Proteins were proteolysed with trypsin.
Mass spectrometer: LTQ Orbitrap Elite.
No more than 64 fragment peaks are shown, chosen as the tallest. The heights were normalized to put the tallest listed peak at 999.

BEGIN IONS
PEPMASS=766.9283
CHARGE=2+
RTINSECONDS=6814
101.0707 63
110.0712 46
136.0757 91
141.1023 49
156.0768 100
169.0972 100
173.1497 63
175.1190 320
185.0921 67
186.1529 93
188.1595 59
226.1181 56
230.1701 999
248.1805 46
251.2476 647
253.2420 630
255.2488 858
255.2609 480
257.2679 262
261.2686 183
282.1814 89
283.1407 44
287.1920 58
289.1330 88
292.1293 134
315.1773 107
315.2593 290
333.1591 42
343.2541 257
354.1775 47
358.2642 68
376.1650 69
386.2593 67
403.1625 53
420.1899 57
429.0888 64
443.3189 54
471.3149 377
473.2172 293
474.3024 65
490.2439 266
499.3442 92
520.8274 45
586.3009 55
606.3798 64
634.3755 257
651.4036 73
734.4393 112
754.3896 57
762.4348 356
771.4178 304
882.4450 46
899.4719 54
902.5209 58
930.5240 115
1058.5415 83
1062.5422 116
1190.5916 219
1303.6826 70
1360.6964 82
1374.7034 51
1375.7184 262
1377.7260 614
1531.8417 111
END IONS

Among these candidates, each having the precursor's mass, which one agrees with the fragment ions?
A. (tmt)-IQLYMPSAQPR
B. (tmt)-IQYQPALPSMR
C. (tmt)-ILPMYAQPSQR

Selected: B, (tmt)-IQYQPALPSMR.

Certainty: firm
Peak labels: 230.17 (whole tag) | 471.31 (b2) | 762.43 (b4) | 175.12 (y1) | 771.42 (y7) | 473.22 (y4-NH3) | 315.26 (a1) | 490.24 (y4) | 343.25 (b1) | 634.38 (b3) | 1190.59 (y10) | 1062.54 (y9) | 930.52 (b6) | 734.44 (a4) | 136.08 (imm. Y) | 282.18 (internal-PAL) | 289.13 (y2-NH3) | 376.17 (y3-NH3) | 606.38 (a3) | 101.07 (imm. Q) | 754.39 (y7-NH3) | 420.19 (internal-QYQ) | 586.30 (y5-NH3) | 443.32 (a2) | 899.47 (y8) | 882.45 (y8-NH3)